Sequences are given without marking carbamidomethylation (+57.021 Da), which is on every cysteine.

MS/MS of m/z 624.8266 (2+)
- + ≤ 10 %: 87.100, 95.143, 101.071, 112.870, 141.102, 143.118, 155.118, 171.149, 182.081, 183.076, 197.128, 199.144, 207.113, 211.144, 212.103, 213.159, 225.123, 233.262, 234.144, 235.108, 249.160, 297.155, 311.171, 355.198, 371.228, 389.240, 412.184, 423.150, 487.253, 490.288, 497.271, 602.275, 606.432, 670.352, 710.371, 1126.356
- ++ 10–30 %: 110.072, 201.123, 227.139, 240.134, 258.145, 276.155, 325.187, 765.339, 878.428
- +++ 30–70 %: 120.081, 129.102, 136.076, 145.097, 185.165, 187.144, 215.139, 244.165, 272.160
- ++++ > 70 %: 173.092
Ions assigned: 244.165 [y2]; 487.253 [y4]; 602.275 [y5]; 765.339 [y6]; 878.428 [y7]; 173.092 [b2]; 272.160 [b3]; 371.228 [b4]; 129.102 [y1-H2O]; 227.139 [y2-NH3]; 355.198 [y3-H2O]; 145.097 [a2]; 171.149 [VV-CO internal]; 185.165 [VI-CO internal]; 199.144 [VV internal]; 213.159 [VI internal]; 136.076 [immonium Y]
Putative peptide: TAVVIYDNEPK, 99%
Modifications: none; Elemental formula: C56H89N13O19; Mass error: -0.9 ppm; Bonds covered: 7 of 10; Protein: Aminopeptidase Y (APE3, P37302); Position in protein: 228-238; Taxon: Saccharomyces cerevisiae; Precursor neutral mass: 1247.639 Da; Stretches of unproven order: T1-A2, N8-E9, P10-K11

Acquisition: Species sampled: Saccharomyces cerevisiae. Sample conditions: medium: YPD. The digesting enzyme was trypsin. These spectra were measured on Q Exactive HF.